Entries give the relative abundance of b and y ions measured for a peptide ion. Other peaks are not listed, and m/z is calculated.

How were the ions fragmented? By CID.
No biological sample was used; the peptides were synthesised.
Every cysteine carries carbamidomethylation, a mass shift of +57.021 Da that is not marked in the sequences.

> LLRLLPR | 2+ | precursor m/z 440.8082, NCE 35
[
175.1190:27 <y1+>
227.1754:11 <b2+>
272.1717:36 <y2+>
327.7241:16 <y5++>
353.7523:3 <b6++>
383.2765:30 <b3+>
384.2661:19 <y6++>
385.2558:28 <y3+>
496.3606:15 <b4+>
498.3398:85 <y4+>
609.4446:100 <b5+>
654.4410:2 <y5+>
706.4974:17 <b6+>
]

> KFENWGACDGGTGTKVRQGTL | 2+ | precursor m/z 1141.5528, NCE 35
[
405.2133:2 <b3+>
574.3307:8 <y5+>
673.3992:7 <y6+>
705.3355:4 <b5+>
762.3569:1 <b6+>
789.3887:2 <y16++>
801.4941:6 <y7+>
833.3940:5 <b7+>
882.4283:3 <y17++>
902.5418:4 <y8+>
932.9416:6 <b17++>
939.4498:12 <y18++>
959.5632:9 <y9+>
993.4247:3 <b8+>
996.9709:6 <b18++>
1003.9711:11 <y19++>
1025.4816:5 <b19++>
1060.6110:5 <y10+>
1076.0055:9 <b20++>
1077.5052:25 <y20++>
1108.4517:68 <b9+>
1117.6324:4 <y11+>
1174.6538:100 <y12+>
1222.4946:2 <b11+>
1289.6808:8 <y13+>
1323.5422:2 <b12+>
1449.7114:13 <y14+>
1481.6115:2 <b14+>
1520.7485:7 <y15+>
1577.7700:23 <y16+>
1609.7064:3 <b15+>
1708.7748:2 <b16+>
1763.8494:6 <y17+>
1877.8922:4 <y18+>
]

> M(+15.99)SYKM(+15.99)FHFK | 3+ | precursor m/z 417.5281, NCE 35
[
235.0747:8 <b2+>
294.1812:25 <y2+>
337.1378:8 <b5++>
363.1756:50 <y5++>
427.2231:8 <y6++>
431.2401:8 <y3+>
479.2015:25 <b7++>
508.7548:58 <y7++>
552.7357:100 <b8++>
578.3085:8 <y4+>
]

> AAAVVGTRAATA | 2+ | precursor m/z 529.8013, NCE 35
[
191.1026:17 <y2+>
214.1186:5 <b3+>
262.1397:3 <y3+>
313.1870:20 <b4+>
333.1768:3 <y4+>
363.7165:2 <b8++>
373.7114:2 <y8++>
399.2350:6 <b9++>
412.2554:25 <b5+>
423.2456:2 <y9++>
434.7536:14 <b10++>
458.7642:10 <y10++>
469.2769:8 <b6+>
485.2774:100 <b11++>
489.2780:7 <y5+>
494.2827:9 <y11++>
570.3246:4 <b7+>
590.3256:9 <y6+>
647.3471:41 <y7+>
726.4257:19 <b8+>
746.4155:27 <y8+>
797.4628:16 <b9+>
845.4839:3 <y9+>
868.4999:62 <b10+>
916.5211:1 <y10+>
]